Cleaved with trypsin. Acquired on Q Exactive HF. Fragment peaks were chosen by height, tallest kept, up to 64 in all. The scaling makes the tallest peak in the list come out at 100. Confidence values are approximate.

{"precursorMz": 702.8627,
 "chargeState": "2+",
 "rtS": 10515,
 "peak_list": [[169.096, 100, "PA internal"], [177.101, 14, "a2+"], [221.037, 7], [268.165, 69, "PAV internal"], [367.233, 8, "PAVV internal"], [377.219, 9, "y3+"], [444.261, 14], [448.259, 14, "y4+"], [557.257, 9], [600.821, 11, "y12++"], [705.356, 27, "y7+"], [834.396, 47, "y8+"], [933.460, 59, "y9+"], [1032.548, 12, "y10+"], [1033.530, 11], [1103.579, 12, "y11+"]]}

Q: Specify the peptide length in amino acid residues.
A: It has 14 residues.

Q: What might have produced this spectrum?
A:
#1 GFPAVVEAADAMVK	99%

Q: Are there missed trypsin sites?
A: Missed cleavages: none.

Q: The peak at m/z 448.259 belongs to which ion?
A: The signal at m/z 448.259 corresponds to y4+, namely the last 4 residues (AMVK), charge 1+.